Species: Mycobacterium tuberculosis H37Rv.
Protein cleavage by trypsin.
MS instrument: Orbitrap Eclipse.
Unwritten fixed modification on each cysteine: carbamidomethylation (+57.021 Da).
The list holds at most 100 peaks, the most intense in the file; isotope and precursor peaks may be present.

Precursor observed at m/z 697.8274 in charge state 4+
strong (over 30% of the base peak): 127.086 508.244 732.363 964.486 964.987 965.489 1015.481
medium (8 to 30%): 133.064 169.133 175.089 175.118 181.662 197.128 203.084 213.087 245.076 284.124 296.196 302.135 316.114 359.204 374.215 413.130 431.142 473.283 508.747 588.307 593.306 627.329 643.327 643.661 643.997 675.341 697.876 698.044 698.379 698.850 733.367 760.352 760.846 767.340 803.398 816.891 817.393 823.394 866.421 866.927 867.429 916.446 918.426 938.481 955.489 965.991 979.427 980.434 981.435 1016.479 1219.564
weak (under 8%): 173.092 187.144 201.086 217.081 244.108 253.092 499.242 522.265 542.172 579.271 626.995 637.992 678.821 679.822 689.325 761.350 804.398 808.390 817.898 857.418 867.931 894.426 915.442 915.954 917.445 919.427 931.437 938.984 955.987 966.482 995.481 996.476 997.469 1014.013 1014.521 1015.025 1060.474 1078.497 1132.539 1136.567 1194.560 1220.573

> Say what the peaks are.
175.118 y1, 359.204 y3, 522.265 y4, 593.306 y5, 823.394 y7, 894.426 y8, 995.481 y9, 1132.539 y10, 1219.564 y11, 678.821 y12++, 760.352 y13++, 816.891 y14++, 866.421 y15++, 964.486 y17++, 643.327 y17+++, 1014.013 y18++, 203.084 b2, 808.390 y14-NH3++, 857.418 y15-H2O++, 955.489 y17-H2O++, 175.089 a2, 284.124 int(ATE-H2O), 296.196 int(VPV), 302.135 int(ATE), 316.114 int(EDA), 431.142 int(EDAD), 643.661 y17+++ M+1, 643.997 y17+++ M+2, 817.393 y14++ M+1, 817.898 y14++ M+2, 866.927 y15++ M+1, 867.429 y15++ M+2, 867.931 y15++ M+3, 955.987 y17-H2O++ M+1, 964.987 y17++ M+1, 965.489 y17++ M+2, 965.991 y17++ M+3, 996.476 y9 M+1, 1014.521 y18++ M+1, 1015.025 y18++ M+2, 1220.573 y11 M+1

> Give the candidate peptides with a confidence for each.
AMEDADEVPVVIYHSHTATEAYPSR
Match probability: 0.99
Likely interfering peptide: GWGSTM[+15.9949]VLTEPDAGSDVGAAR, charge 3, m/z 698.33; its peaks: 244.108 b2, 374.215 y4, 473.283 y5, 588.307 y6, 675.341 y7, 732.363 y8, 803.398 y9, 918.426 y10, 1015.481 y11